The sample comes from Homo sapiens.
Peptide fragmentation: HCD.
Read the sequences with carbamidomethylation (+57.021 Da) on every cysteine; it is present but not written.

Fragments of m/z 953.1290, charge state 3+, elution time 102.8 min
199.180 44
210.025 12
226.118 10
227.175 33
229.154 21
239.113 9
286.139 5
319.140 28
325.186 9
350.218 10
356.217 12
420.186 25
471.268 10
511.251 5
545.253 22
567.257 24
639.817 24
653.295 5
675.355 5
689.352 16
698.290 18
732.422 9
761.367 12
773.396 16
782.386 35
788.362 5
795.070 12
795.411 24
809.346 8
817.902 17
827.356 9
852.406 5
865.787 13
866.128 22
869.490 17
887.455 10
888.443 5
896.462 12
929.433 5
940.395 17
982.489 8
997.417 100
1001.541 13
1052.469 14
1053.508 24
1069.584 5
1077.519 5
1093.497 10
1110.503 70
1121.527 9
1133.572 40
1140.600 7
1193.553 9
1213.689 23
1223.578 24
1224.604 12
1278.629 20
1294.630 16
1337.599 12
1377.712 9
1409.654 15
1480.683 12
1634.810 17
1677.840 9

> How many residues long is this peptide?
The peptide has 25 residues.

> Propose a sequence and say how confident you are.
LLEMNLMHAPQVADAILGNQMFTHY - 0.99

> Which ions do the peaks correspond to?
a2 = 199.180 | internal-PQ = 226.118 | b2 = 227.175 | internal-TH = 239.113 | internal-VAD = 286.139 | y2 = 319.140 | internal-PQV = 325.186 | b3 = 356.217 | y3 = 420.186 | internal-PQVAD = 511.251 | y4 = 567.257 | b11++ = 639.817 | b12++ = 689.352 | y5 = 698.290 | b14++ = 782.386 | b15++ = 817.902 | y7 = 940.395 | b8 = 982.489 | y8 = 997.417 | b9 = 1053.508 | y9 = 1110.503 | y10 = 1223.578 | b11 = 1278.629 | y11 = 1294.630 | b12 = 1377.712 | y12 = 1409.654 | y13 = 1480.683 | b15 = 1634.810

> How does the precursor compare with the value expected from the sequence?
The m/z should be 953.1326 in theory, so the error is -3.8 ppm.

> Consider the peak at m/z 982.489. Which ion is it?
The ion b8 gives the peak at m/z 982.489; it corresponds to the first 8 residues (LLEMNLMH), charge 1+.